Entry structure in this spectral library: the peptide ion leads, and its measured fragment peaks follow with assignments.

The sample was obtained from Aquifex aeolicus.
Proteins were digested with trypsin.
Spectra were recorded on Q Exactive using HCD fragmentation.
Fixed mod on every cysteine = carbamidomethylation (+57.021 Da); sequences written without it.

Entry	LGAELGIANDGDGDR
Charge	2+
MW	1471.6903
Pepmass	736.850
ProductMz,RelativeIntensity,ion
1301.568,2109,
1274.598,1742,
1102.517,3501,y11
1022.492,2372,
989.419,8682,y10
932.395,2517,y9
920.453,3060,
819.323,5678,y8
728.330,2501,precursor-NH3^2
719.370,2554,
718.371,2454,
705.356,10000,
591.281,2709,
484.276,1435,b5
373.221,3384,
371.195,2265,b4
356.192,5268,internal GIAN
347.166,2496,y3
344.151,1629,
341.334,1307,
331.199,1565,
312.152,1600,
258.144,2711,
258.110,2257,internal GAE
242.151,1485,b3
241.081,1551,
219.149,1944,
215.138,2490,
205.890,1575,
201.123,2497,
197.128,1438,
175.119,2317,y1
173.128,1676,
171.112,4087,b2
159.112,1699,
//
P(correct): 99%

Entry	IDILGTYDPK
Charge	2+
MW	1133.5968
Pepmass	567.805
ProductMz,RelativeIntensity,ion
1104.526,2725,
1021.519,1765,y9
1005.459,3503,
972.547,684,
935.420,602,
934.399,1394,
933.546,1433,
920.491,568,
906.497,2010,y8
832.497,772,
819.391,1685,
793.409,3772,y7
746.360,853,
745.856,833,
731.450,1052,
702.339,623,
680.325,5811,y6
672.322,1339,
663.334,674,
623.310,606,y5
618.367,687,
602.305,573,
565.309,561,
552.767,1198,
550.252,1047,
544.292,650,
535.265,2269,
530.258,803,
529.926,1184,
517.288,830,
503.233,1036,
486.775,948,
484.242,587,
437.167,936,internal GTYD
410.200,1164,
387.187,1212,
385.171,1278,
342.202,3059,b3
336.666,1367,
300.156,587,
288.203,660,
288.119,1641,
260.197,833,
249.160,744,
244.166,10000,y2
238.118,567,
229.118,5269,b2
226.155,1250,y2-H2O
213.087,551,
211.144,608,
201.123,3887,a2
201.087,2333,
199.181,1349,
187.108,1285,
185.165,560,
185.092,1381,
183.149,886,
183.112,978,
175.119,1172,
173.092,2279,
167.081,663,
159.077,1193,
157.097,1151,
155.081,685,
//
P(correct): 99%

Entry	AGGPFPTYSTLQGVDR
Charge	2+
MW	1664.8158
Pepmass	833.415
ProductMz,RelativeIntensity,ion
1384.686,677,y12 13C
1383.686,555,y12
1236.622,10000,y11
1219.602,511,y11-NH3
1218.612,443,y11-H2O
1141.561,273,
1139.565,1549,y10
1093.484,174,
1040.517,229,
1038.524,1472,y9
1022.503,174,
875.459,1964,y8
791.392,173,
788.424,681,y7
769.381,221,y14^2
740.868,207,y13^2
692.353,173,y12^2
687.379,450,y6
664.368,169,
618.813,1608,y11^2
610.307,292,
574.293,321,y5
527.261,232,b6
452.213,180,
446.234,800,y4
430.209,1554,b5
402.213,2893,a5
397.178,150,
389.209,211,y3
385.187,479,
383.268,211,
377.882,150,
359.170,314,internal GGPF
357.191,454,
339.010,139,
331.175,933,
314.207,411,
302.150,240,internal GPF
290.145,261,y2
288.134,507,
288.060,142,
283.140,829,b4
274.155,181,
270.181,335,
260.107,204,
253.235,158,
245.128,444,internal PF
243.136,187,
240.097,320,
231.113,348,
228.134,174,
217.133,1071,internal PF-CO
215.139,157,internal TL
212.103,567,internal GGP
199.107,331,internal PT
185.129,143,
175.119,573,y1
172.108,472,
171.113,456,internal PT-CO
167.019,280,
155.082,764,internal GP
//
P(correct): 99%

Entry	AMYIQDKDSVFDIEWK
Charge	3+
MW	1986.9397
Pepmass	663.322
ProductMz,RelativeIntensity,ion
1381.664,1942,y11
1361.552,1536,
1138.539,2603,y9
1061.549,2512,
1052.481,1857,b9
1037.617,2332,
1023.518,1484,y8
996.536,1804,
990.509,5454,
980.471,2421,
927.494,1556,
925.500,6240,
919.473,9536,
908.531,1495,
907.510,1439,
893.437,4099,y14^2
883.450,1873,
880.487,2216,
859.901,1537,
854.461,8662,
837.410,7046,y6
832.439,5352,
811.906,3213,y13^2
802.863,2009,
783.425,5137,
755.351,2181,
746.855,3767,y12-NH3^2
746.394,1998,
745.411,3860,
724.402,1542,
691.341,2317,y11^2
690.347,3660,y5
684.356,3208,
670.342,1587,
632.324,8726,
575.317,4570,y4
561.291,4019,
534.289,2174,
498.771,4663,
463.258,5874,
462.221,9316,
444.224,2014,y3-H2O
427.733,6885,
398.238,2595,
391.186,1951,
373.173,1860,
366.148,3013,b3
333.192,7339,y2
277.156,1533,
270.181,2493,
262.140,3474,
249.159,6265,
244.165,7437,
242.150,1632,
215.139,1572,
212.103,1394,
203.085,4141,b2
201.123,3279,
185.165,1423,
175.119,1759,
175.090,10000,a2
171.113,3335,
159.091,4971,imm. W
157.133,1479,
//
P(correct): 99%

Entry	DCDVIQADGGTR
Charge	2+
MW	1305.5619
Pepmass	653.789
ProductMz,RelativeIntensity,ion
1235.530,662,
1107.495,605,
1079.827,417,
1031.511,3342,y10
917.476,488,
916.483,1813,y9
894.431,1134,
848.417,517,
820.379,522,
819.380,488,
817.416,10000,y8
781.344,927,
766.371,1425,
765.872,1144,
718.372,550,
717.346,1211,
716.333,4670,
704.331,7979,y7
687.305,765,y7-NH3
686.328,453,y7-H2O
667.807,624,
618.279,862,
591.274,1194,
589.316,639,
588.308,637,
576.274,3157,y6
534.246,419,
527.319,730,
505.239,1477,y5
490.158,2491,b4
462.166,1659,a4
391.091,8936,b3
390.211,2396,y4
361.027,694,
360.030,602,
359.029,479,
355.069,1412,
315.167,1122,
304.163,797,
301.456,515,
300.083,2488,
297.153,532,
282.069,414,
276.065,3228,b2
259.091,389,
259.037,709,
248.069,775,a2
246.156,1110,
243.134,571,
239.095,440,
220.227,359,
215.139,1016,
197.128,568,
186.124,1978,
185.164,408,
185.127,420,
185.055,752,
175.118,1714,y1
169.133,943,
169.096,553,
167.055,410,
159.076,575,internal GT
157.133,1389,
//
P(correct): 99%